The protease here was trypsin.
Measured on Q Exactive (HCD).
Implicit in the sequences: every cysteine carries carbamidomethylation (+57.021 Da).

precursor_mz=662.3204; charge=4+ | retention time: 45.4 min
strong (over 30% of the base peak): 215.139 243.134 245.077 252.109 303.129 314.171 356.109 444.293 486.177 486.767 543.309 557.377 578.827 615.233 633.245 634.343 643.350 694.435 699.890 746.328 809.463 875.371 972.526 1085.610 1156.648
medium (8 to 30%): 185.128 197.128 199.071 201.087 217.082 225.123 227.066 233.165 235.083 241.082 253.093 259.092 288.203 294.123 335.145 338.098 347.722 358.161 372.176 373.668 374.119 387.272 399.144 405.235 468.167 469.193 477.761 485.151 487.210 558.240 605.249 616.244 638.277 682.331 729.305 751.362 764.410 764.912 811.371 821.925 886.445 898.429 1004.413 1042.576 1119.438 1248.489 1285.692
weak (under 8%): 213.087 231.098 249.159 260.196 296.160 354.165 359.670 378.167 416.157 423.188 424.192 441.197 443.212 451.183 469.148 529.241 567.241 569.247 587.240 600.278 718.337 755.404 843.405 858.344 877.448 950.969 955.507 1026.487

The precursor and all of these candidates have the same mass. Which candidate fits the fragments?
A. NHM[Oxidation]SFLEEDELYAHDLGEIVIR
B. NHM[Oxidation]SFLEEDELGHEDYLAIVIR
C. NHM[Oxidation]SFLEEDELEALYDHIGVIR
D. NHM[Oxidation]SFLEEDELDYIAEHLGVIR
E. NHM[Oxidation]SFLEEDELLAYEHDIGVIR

Answer: C

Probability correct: 99%
Ions assigned: 288.203 y2; 387.272 y3; 444.293 y4; 557.377 y5; 694.435 y6; 347.722 y6(2+); 809.463 y7; 405.235 y7(2+); 972.526 y8; 486.767 y8(2+); 1085.610 y9; 543.309 y9(2+); 1156.648 y10; 578.827 y10(2+); 1285.692 y11; 643.350 y11(2+); 699.890 y12(2+); 764.410 y13(2+); 821.925 y14(2+); 886.445 y15(2+); 950.969 y16(2+); 252.109 b2; 399.144 b3; 486.177 b4; 633.245 b5; 746.328 b6; 373.668 b6(2+); 875.371 b7; 1004.413 b8; 1119.438 b9; 1248.489 b10; 955.507 y8-NH3; 477.761 y8-H2O(2+); 634.343 y11-H2O(2+); 755.404 y13-H2O(2+); 877.448 y15-H2O(2+); 235.083 b2-NH3; 335.145 b3-CH4SO; 468.167 b4-H2O; 469.148 b4-NH3; 569.247 b5-CH4SO; 615.233 b5-H2O; 682.331 b6-CH4SO; 729.305 b6-NH3; 811.371 b7-CH4SO; 858.344 b7-NH3; 605.249 a5; 718.337 a6; 185.128 internal AL; 201.087 internal EA; 215.139 internal LE-CO; 217.082 internal ED-CO; 225.123 internal LE-H2O; 227.066 internal ED-H2O; 231.098 internal EE-CO; 241.082 internal EE-H2O; 243.134 internal LE; 245.077 internal ED; 253.093 internal DH; 259.092 internal EE; 296.160 internal LEA-H2O; 314.171 internal LEA; 354.165 internal LEE-H2O; 356.109 internal EED-H2O; 358.161 internal DEL; 372.176 internal LEE; 374.119 internal EED; 416.157 internal YDH; 443.212 internal ELEA; 529.241 internal LYDH; 764.912 y13(2+) 13C